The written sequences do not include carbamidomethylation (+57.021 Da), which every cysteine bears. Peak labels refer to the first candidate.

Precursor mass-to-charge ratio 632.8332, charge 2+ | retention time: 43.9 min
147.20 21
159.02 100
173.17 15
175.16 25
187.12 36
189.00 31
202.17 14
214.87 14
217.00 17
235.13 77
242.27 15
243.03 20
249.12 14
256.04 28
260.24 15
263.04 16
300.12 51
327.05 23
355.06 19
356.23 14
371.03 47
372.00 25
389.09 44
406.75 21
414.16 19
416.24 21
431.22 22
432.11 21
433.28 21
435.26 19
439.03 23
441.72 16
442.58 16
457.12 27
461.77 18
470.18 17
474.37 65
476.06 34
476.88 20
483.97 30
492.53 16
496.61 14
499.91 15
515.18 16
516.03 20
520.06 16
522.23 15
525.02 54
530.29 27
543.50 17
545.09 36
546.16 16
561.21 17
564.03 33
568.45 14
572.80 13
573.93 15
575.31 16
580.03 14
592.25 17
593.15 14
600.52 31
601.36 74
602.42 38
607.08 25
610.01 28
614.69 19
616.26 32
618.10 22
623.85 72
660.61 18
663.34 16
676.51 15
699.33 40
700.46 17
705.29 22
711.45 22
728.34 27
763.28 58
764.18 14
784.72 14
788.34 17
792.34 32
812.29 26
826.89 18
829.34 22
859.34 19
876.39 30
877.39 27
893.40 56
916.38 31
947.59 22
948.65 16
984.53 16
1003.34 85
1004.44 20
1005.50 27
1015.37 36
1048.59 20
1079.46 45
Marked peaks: 175.16: y1+ +R; 416.24: y3+ +LK; 545.09: y4+ +E; 616.26: y5+ +A; 763.28: y6+ +M[Oxidation]; 876.39: y7+ +L; 947.59: y8+ +A; 474.37: y8++; 1048.59: y9+ +T; 525.02: y9++; 217.00: b2+ +DT; 389.09: b4+ +TA; 371.03: b4-H2O+; 189.00: a2+; 623.85: parent-H2O++; 546.16: y4+ isotope; 764.18: y6+ isotope; 948.65: y8+ isotope
Matches: {"DTTALM[Oxidation]AELKR": "99%"}
Chemical formula: C52H93N15O19S
Mass error: +2.0 ppm
Intensity explained: 23%
Backbone bonds with an ion: 8 of 10
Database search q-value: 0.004

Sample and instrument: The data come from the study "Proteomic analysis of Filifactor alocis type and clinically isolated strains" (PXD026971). The sample is from Filifactor alocis. The enzyme used for digestion was trypsin. Instrument used: Orbitrap Fusion. Fragmentation used: HCD. Low-resolution MS/MS; allow 0.5 m/z on fragment masses.